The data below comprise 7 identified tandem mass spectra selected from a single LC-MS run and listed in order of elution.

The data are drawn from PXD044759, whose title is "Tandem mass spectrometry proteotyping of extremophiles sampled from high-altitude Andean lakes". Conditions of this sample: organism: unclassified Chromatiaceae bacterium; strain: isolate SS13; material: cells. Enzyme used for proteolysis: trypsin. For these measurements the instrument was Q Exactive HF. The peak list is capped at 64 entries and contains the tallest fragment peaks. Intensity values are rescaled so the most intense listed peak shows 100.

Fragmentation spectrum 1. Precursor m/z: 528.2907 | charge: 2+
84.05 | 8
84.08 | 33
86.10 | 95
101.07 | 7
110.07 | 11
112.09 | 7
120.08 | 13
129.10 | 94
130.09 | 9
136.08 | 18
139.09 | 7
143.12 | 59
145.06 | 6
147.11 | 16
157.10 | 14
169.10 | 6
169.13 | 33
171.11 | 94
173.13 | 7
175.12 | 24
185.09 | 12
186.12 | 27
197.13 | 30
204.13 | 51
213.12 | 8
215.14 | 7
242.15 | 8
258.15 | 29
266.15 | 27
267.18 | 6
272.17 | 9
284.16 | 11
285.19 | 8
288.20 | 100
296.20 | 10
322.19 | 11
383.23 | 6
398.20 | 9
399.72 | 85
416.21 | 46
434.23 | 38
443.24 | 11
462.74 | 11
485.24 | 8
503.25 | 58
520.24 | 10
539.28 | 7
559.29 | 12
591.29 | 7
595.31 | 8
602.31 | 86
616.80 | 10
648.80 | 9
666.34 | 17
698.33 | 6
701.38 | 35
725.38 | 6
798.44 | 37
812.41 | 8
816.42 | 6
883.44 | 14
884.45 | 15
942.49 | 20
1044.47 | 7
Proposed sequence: IGSPVVSPDGK [very high]
Elemental formula: C46H78N12O16
Calculated monoisotopic mass: 1054.5659 Da
Error: +0.9 ppm
Intensity explained: 74%
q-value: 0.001
Observed mass: 1054.567 Da
Fragment matches:
84.05 | 8 unknown
84.08 | 33 K-NH3 immonium
86.10 | 95 L/I immonium
101.07 | 7 unknown
110.07 | 11 unknown
112.09 | 7 unknown
120.08 | 13 unknown
129.10 | 94 y1-H2O+
130.09 | 9 y1-NH3+
136.08 | 18 unknown
139.09 | 7 unknown
143.12 | 59 a2+
145.06 | 6 internal GS
147.11 | 16 y1+
157.10 | 14 internal SP-CO
169.10 | 6 unknown
169.13 | 33 internal PV-CO
171.11 | 94 b2+
173.13 | 7 unknown
175.12 | 24 unknown
185.09 | 12 internal SP
186.12 | 27 y2-H2O+
197.13 | 30 internal PV
204.13 | 51 y2+
213.12 | 8 unknown
215.14 | 7 unknown
242.15 | 8 unknown
258.15 | 29 b3+
266.15 | 27 internal SPV-H2O
267.18 | 6 unknown
272.17 | 9 unknown
284.16 | 11 internal SPV
285.19 | 8 unknown
288.20 | 100 unknown
296.20 | 10 internal PVV
322.19 | 11 unknown
383.23 | 6 internal SPVV
398.20 | 9 y4-H2O+
399.72 | 85 y8++
416.21 | 46 y4+
434.23 | 38 y9-H2O++
443.24 | 11 y9++
462.74 | 11 y10-H2O++
485.24 | 8 y5-H2O+
503.25 | 58 y5+
520.24 | 10 unknown
539.28 | 7 unknown
559.29 | 12 unknown
591.29 | 7 unknown
595.31 | 8 internal PVVSPD
602.31 | 86 y6+
616.80 | 10 unknown
648.80 | 9 unknown
666.34 | 17 unknown
698.33 | 6 unknown
701.38 | 35 y7+
725.38 | 6 unknown
798.44 | 37 y8+
812.41 | 8 unknown
816.42 | 6 unknown
883.44 | 14 unknown
884.45 | 15 unknown
942.49 | 20 y10+
1044.47 | 7 unknown

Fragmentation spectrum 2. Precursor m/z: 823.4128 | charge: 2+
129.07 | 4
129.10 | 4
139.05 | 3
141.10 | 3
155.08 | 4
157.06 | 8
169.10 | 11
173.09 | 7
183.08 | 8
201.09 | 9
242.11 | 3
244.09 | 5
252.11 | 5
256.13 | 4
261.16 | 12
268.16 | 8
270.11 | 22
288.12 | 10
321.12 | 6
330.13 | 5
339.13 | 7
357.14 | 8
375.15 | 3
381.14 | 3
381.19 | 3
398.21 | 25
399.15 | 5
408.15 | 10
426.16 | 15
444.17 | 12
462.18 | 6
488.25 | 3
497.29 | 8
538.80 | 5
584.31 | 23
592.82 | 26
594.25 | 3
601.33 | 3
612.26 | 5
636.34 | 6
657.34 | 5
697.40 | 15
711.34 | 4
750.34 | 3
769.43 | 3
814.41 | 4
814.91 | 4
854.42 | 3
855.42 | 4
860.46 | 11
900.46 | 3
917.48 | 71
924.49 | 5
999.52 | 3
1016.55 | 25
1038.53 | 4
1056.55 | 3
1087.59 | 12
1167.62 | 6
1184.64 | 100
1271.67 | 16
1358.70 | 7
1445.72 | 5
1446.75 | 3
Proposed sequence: EASSSPAVGYLSVHNK [very high]
Elemental formula: C71H112N20O25
Calculated monoisotopic mass: 1644.8107 Da
Error: +0.2 ppm
Intensity explained: 80%
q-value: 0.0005
Observed mass: 1644.811 Da
Fragment matches:
129.07 | 4 unknown
129.10 | 4 y1-H2O+
139.05 | 3 unknown
141.10 | 3 internal PA-CO
155.08 | 4 unknown
157.06 | 8 unknown
169.10 | 11 internal PA
173.09 | 7 a2+
183.08 | 8 b2-H2O+
201.09 | 9 b2+
242.11 | 3 unknown
244.09 | 5 unknown
252.11 | 5 unknown
256.13 | 4 internal SPA
261.16 | 12 y2+
268.16 | 8 internal PAV
270.11 | 22 b3-H2O+
288.12 | 10 b3+
321.12 | 6 unknown
330.13 | 5 unknown
339.13 | 7 unknown
357.14 | 8 b4-H2O+
375.15 | 3 b4+
381.14 | 3 unknown
381.19 | 3 y3-NH3+
398.21 | 25 y3+
399.15 | 5 unknown
408.15 | 10 unknown
426.16 | 15 unknown
444.17 | 12 b5-H2O+
462.18 | 6 b5+
488.25 | 3 internal PAVGY
497.29 | 8 y4+
538.80 | 5 unknown
584.31 | 23 y5+
592.82 | 26 y11++
594.25 | 3 unknown
601.33 | 3 internal PAVGYL
612.26 | 5 b7-H2O+
636.34 | 6 y12++
657.34 | 5 unknown
697.40 | 15 y6+
711.34 | 4 b8-H2O+
750.34 | 3 unknown
769.43 | 3 unknown
814.41 | 4 parent-H2O++
814.91 | 4 parent-H2O++ 13C
854.42 | 3 unknown
855.42 | 4 unknown
860.46 | 11 y7+
900.46 | 3 y8-NH3+
917.48 | 71 y8+
924.49 | 5 unknown
999.52 | 3 y9-NH3+
1016.55 | 25 y9+
1038.53 | 4 unknown
1056.55 | 3 unknown
1087.59 | 12 y10+
1167.62 | 6 y11-NH3+
1184.64 | 100 y11+
1271.67 | 16 y12+
1358.70 | 7 y13+
1445.72 | 5 y14+
1446.75 | 3 unknown

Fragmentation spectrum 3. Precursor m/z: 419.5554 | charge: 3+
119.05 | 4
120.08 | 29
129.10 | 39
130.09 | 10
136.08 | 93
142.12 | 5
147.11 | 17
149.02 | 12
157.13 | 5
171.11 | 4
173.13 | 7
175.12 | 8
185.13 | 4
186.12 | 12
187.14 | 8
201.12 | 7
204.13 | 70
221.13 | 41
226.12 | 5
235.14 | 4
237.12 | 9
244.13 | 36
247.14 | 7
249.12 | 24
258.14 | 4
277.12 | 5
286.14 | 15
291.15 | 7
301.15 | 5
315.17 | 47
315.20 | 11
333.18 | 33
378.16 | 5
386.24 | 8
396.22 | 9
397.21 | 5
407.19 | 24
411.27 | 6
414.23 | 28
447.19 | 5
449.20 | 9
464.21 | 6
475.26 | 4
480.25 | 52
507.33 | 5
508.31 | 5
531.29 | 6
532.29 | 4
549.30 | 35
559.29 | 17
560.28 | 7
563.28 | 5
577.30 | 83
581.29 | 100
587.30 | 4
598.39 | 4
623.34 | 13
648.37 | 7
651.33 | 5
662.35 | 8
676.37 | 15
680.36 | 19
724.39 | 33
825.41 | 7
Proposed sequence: KDGLYVTFEGK [very high]
Elemental formula: C58H89N13O18
Calculated monoisotopic mass: 1255.6449 Da
Error: -0.4 ppm
Intensity explained: 81%
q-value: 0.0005
Observed mass: 1255.644 Da
Fragment matches:
119.05 | 4 unknown
120.08 | 29 F immonium
129.10 | 39 y1-H2O+
130.09 | 10 y1-NH3+
136.08 | 93 Y immonium
142.12 | 5 unknown
147.11 | 17 y1+
149.02 | 12 unknown
157.13 | 5 unknown
171.11 | 4 internal GL
173.13 | 7 internal VT-CO
175.12 | 8 unknown
185.13 | 4 unknown
186.12 | 12 y2-H2O+
187.14 | 8 unknown
201.12 | 7 internal VT
204.13 | 70 y2+
221.13 | 41 internal TF-CO
226.12 | 5 b2-H2O+
235.14 | 4 unknown
237.12 | 9 unknown
244.13 | 36 b2+
247.14 | 7 unknown
249.12 | 24 internal TF
258.14 | 4 unknown
277.12 | 5 internal FE
286.14 | 15 internal DGL
291.15 | 7 y5++
301.15 | 5 b3+
315.17 | 47 y3-H2O+
315.20 | 11 unknown
333.18 | 33 y3+
378.16 | 5 internal TFE
386.24 | 8 a4+
396.22 | 9 b4-H2O+
397.21 | 5 b4-NH3+
407.19 | 24 unknown
411.27 | 6 unknown
414.23 | 28 b4+
447.19 | 5 unknown
449.20 | 9 internal DGLY
464.21 | 6 unknown
475.26 | 4 unknown
480.25 | 52 y4+
507.33 | 5 unknown
508.31 | 5 unknown
531.29 | 6 unknown
532.29 | 4 unknown
549.30 | 35 a5+
559.29 | 17 b5-H2O+
560.28 | 7 unknown
563.28 | 5 y5-H2O+
577.30 | 83 b5+
581.29 | 100 y5+
587.30 | 4 unknown
598.39 | 4 unknown
623.34 | 13 unknown
648.37 | 7 a6+
651.33 | 5 unknown
662.35 | 8 y6-H2O+
676.37 | 15 b6+
680.36 | 19 y6+
724.39 | 33 unknown
825.41 | 7 y7-H2O+

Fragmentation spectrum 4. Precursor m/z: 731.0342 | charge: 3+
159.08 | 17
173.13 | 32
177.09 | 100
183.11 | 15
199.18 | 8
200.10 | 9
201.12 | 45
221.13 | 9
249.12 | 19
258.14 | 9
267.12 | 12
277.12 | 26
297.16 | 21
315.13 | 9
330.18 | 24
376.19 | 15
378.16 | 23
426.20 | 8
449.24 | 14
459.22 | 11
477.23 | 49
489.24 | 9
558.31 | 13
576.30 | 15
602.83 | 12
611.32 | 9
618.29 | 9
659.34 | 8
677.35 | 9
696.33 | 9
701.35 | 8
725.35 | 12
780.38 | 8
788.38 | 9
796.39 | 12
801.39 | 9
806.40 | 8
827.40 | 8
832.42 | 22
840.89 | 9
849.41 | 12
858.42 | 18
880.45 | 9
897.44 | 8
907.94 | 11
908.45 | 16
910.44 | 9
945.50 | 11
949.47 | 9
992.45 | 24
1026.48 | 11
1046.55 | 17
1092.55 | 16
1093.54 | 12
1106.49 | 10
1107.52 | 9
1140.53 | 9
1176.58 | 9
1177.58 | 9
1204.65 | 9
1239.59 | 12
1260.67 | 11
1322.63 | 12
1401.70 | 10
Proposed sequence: VTFEVTEGQKGPQAENVTVTG [very high]
Elemental formula: C94H151N25O35
Calculated monoisotopic mass: 2190.0804 Da
Error: +0.1 ppm
Intensity explained: 66%
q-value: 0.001
Observed mass: 2190.081 Da
Fragment matches:
159.08 | 17 y2-H2O+
173.13 | 32 a2+
177.09 | 100 y2+
183.11 | 15 b2-H2O+
199.18 | 8 unknown
200.10 | 9 internal QA
201.12 | 45 b2+
221.13 | 9 internal TF-CO
249.12 | 19 internal TF
258.14 | 9 y3-H2O+
267.12 | 12 unknown
277.12 | 26 internal FE
297.16 | 21 internal PQA
315.13 | 9 internal EGQ
330.18 | 24 b3-H2O+
376.19 | 15 internal FEV
378.16 | 23 internal TFE
426.20 | 8 internal PQAE
449.24 | 14 a4+
459.22 | 11 b4-H2O+
477.23 | 49 b4+
489.24 | 9 unknown
558.31 | 13 unknown
576.30 | 15 b5+
602.83 | 12 unknown
611.32 | 9 unknown
618.29 | 9 unknown
659.34 | 8 b6-H2O+
677.35 | 9 b6+
696.33 | 9 unknown
701.35 | 8 b13++
725.35 | 12 parent-NH3+++
780.38 | 8 unknown
788.38 | 9 b7-H2O+
796.39 | 12 unknown
801.39 | 9 b15++
806.40 | 8 b7+
827.40 | 8 unknown
832.42 | 22 unknown
840.89 | 9 unknown
849.41 | 12 b16-H2O++
858.42 | 18 b16++
880.45 | 9 unknown
897.44 | 8 unknown
907.94 | 11 b17++
908.45 | 16 b17++ 13C
910.44 | 9 unknown
945.50 | 11 unknown
949.47 | 9 b18-H2O++
992.45 | 24 unknown
1026.48 | 11 unknown
1046.55 | 17 unknown
1092.55 | 16 unknown
1093.54 | 12 unknown
1106.49 | 10 unknown
1107.52 | 9 unknown
1140.53 | 9 unknown
1176.58 | 9 b11+
1177.58 | 9 b11+ 13C
1204.65 | 9 unknown
1239.59 | 12 unknown
1260.67 | 11 unknown
1322.63 | 12 unknown
1401.70 | 10 b13+

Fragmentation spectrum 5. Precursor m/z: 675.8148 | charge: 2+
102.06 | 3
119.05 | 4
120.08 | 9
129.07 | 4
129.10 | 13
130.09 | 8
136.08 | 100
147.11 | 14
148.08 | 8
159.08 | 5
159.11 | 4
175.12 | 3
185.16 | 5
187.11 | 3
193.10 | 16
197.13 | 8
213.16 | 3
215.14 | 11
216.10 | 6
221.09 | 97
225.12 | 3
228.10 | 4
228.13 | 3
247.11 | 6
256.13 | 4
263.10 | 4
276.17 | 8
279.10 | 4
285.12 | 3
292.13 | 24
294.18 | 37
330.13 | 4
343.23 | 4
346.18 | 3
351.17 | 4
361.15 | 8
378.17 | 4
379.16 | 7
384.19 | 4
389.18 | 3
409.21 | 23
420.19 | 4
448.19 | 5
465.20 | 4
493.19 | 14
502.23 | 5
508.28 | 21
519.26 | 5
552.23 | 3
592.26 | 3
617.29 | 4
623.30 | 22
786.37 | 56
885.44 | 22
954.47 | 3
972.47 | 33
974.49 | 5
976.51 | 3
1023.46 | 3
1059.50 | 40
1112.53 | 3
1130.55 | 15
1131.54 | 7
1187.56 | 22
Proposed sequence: YGASSVYDVDFK [very high]
Elemental formula: C62H87N13O21
Calculated monoisotopic mass: 1349.6139 Da
Error: +0.8 ppm
Intensity explained: 82%
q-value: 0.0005
Observed mass: 1349.615 Da
Fragment matches:
102.06 | 3 unknown
119.05 | 4 unknown
120.08 | 9 F immonium
129.07 | 4 internal GA
129.10 | 13 y1-H2O+
130.09 | 8 y1-NH3+
136.08 | 100 Y immonium
147.11 | 14 y1+
148.08 | 8 unknown
159.08 | 5 internal AS
159.11 | 4 internal SV-CO
175.12 | 3 unknown
185.16 | 5 unknown
187.11 | 3 internal SV
193.10 | 16 a2+
197.13 | 8 unknown
213.16 | 3 unknown
215.14 | 11 unknown
216.10 | 6 internal GAS
221.09 | 97 b2+
225.12 | 3 unknown
228.10 | 4 unknown
228.13 | 3 unknown
247.11 | 6 unknown
256.13 | 4 unknown
263.10 | 4 internal DF
276.17 | 8 y2-H2O+
279.10 | 4 internal YD
285.12 | 3 unknown
292.13 | 24 b3+
294.18 | 37 y2+
330.13 | 4 internal DVD
343.23 | 4 unknown
346.18 | 3 unknown
351.17 | 4 a4+
361.15 | 8 b4-H2O+
378.17 | 4 internal VYD
379.16 | 7 b4+
384.19 | 4 unknown
389.18 | 3 unknown
409.21 | 23 y3+
420.19 | 4 unknown
448.19 | 5 b5-H2O+
465.20 | 4 internal SVYD
493.19 | 14 internal YDVD
502.23 | 5 unknown
508.28 | 21 y4+
519.26 | 5 unknown
552.23 | 3 unknown
592.26 | 3 unknown
617.29 | 4 unknown
623.30 | 22 y5+
786.37 | 56 y6+
885.44 | 22 y7+
954.47 | 3 unknown
972.47 | 33 y8+
974.49 | 5 unknown
976.51 | 3 unknown
1023.46 | 3 unknown
1059.50 | 40 y9+
1112.53 | 3 y10-H2O+
1130.55 | 15 unknown
1131.54 | 7 unknown
1187.56 | 22 y11+

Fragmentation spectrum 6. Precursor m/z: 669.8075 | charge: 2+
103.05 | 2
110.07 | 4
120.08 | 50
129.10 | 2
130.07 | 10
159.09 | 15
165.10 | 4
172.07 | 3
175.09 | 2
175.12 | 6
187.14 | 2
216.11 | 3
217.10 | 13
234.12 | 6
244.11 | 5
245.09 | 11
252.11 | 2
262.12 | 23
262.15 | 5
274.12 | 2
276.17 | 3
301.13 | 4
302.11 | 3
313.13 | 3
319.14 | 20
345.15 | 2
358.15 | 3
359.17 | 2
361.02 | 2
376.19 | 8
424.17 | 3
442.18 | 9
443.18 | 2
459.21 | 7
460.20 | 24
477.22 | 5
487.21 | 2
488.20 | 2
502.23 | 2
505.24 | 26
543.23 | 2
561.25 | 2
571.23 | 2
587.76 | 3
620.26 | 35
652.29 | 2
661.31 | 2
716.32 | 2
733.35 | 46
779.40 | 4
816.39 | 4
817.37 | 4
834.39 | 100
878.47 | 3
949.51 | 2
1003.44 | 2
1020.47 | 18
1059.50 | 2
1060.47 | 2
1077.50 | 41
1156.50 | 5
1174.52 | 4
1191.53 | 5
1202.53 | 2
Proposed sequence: FNGWTLDENSR [very high]
Elemental formula: C58H83N17O20
Calculated monoisotopic mass: 1337.6000 Da
Error: +0.3 ppm
Intensity explained: 79%
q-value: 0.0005
Observed mass: 1337.600 Da
Fragment matches:
103.05 | 2 unknown
110.07 | 4 unknown
120.08 | 50 F immonium
129.10 | 2 unknown
130.07 | 10 unknown
159.09 | 15 W immonium
165.10 | 4 unknown
172.07 | 3 internal NG
175.09 | 2 unknown
175.12 | 6 y1+
187.14 | 2 unknown
216.11 | 3 unknown
217.10 | 13 unknown
234.12 | 6 a2+
244.11 | 5 b2-H2O+
245.09 | 11 b2-NH3+
252.11 | 2 unknown
262.12 | 23 b2+
262.15 | 5 y2+
274.12 | 2 unknown
276.17 | 3 unknown
301.13 | 4 b3-H2O+
302.11 | 3 b3-NH3+
313.13 | 3 unknown
319.14 | 20 b3+
345.15 | 2 internal GWT
358.15 | 3 internal NGW
359.17 | 2 y3-NH3+
361.02 | 2 unknown
376.19 | 8 y3+
424.17 | 3 unknown
442.18 | 9 unknown
443.18 | 2 unknown
459.21 | 7 internal TLDE
460.20 | 24 unknown
477.22 | 5 unknown
487.21 | 2 b4-H2O+
488.20 | 2 unknown
502.23 | 2 y8-NH3++
505.24 | 26 y4+
543.23 | 2 unknown
561.25 | 2 unknown
571.23 | 2 unknown
587.76 | 3 y10-NH3++
620.26 | 35 y5+
652.29 | 2 unknown
661.31 | 2 unknown
716.32 | 2 y6-NH3+
733.35 | 46 y6+
779.40 | 4 unknown
816.39 | 4 y7-H2O+
817.37 | 4 y7-NH3+
834.39 | 100 y7+
878.47 | 3 unknown
949.51 | 2 unknown
1003.44 | 2 y8-NH3+
1020.47 | 18 y8+
1059.50 | 2 y9-H2O+
1060.47 | 2 y9-NH3+
1077.50 | 41 y9+
1156.50 | 5 unknown
1174.52 | 4 y10-NH3+
1191.53 | 5 y10+
1202.53 | 2 unknown

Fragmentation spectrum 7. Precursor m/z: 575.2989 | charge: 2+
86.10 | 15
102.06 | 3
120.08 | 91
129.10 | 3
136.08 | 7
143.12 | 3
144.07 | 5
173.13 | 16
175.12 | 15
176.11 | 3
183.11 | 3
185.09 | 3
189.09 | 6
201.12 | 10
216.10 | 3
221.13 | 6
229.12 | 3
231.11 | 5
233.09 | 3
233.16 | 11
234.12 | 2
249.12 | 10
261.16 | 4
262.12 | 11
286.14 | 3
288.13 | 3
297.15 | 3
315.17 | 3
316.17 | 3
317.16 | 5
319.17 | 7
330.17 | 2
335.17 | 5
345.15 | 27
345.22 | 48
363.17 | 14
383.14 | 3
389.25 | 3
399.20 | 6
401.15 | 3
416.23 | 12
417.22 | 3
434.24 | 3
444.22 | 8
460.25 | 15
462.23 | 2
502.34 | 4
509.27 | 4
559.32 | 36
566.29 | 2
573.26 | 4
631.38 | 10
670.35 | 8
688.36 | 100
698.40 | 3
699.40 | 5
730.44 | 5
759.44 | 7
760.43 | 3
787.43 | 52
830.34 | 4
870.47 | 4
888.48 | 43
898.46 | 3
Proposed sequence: GGFTVEVDGIR [very high]
Elemental formula: C50H80N14O17
Calculated monoisotopic mass: 1148.5826 Da
Error: +0.6 ppm
Intensity explained: 79%
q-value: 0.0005
Observed mass: 1148.583 Da
Fragment matches:
86.10 | 15 L/I immonium
102.06 | 3 E immonium
120.08 | 91 F immonium
129.10 | 3 unknown
136.08 | 7 unknown
143.12 | 3 unknown
144.07 | 5 unknown
173.13 | 16 internal TV-CO
175.12 | 15 y1+
176.11 | 3 unknown
183.11 | 3 internal TV-H2O
185.09 | 3 unknown
189.09 | 6 unknown
201.12 | 10 internal TV
216.10 | 3 unknown
221.13 | 6 internal FT-CO
229.12 | 3 internal VE
231.11 | 5 internal FT-H2O
233.09 | 3 unknown
233.16 | 11 unknown
234.12 | 2 a3+
249.12 | 10 internal FT
261.16 | 4 unknown
262.12 | 11 b3+
286.14 | 3 internal DGI
288.13 | 3 unknown
297.15 | 3 unknown
315.17 | 3 unknown
316.17 | 3 unknown
317.16 | 5 unknown
319.17 | 7 unknown
330.17 | 2 internal TVE
335.17 | 5 a4+
345.15 | 27 b4-H2O+
345.22 | 48 y3+
363.17 | 14 b4+
383.14 | 3 unknown
389.25 | 3 unknown
399.20 | 6 unknown
401.15 | 3 unknown
416.23 | 12 unknown
417.22 | 3 unknown
434.24 | 3 a5+
444.22 | 8 b5-H2O+
460.25 | 15 y4+
462.23 | 2 b5+
502.34 | 4 unknown
509.27 | 4 y9-H2O++
559.32 | 36 y5+
566.29 | 2 parent-H2O++
573.26 | 4 b6-H2O+
631.38 | 10 unknown
670.35 | 8 y6-H2O+
688.36 | 100 y6+
698.40 | 3 unknown
699.40 | 5 unknown
730.44 | 5 unknown
759.44 | 7 unknown
760.43 | 3 unknown
787.43 | 52 y7+
830.34 | 4 unknown
870.47 | 4 y8-H2O+
888.48 | 43 y8+
898.46 | 3 unknown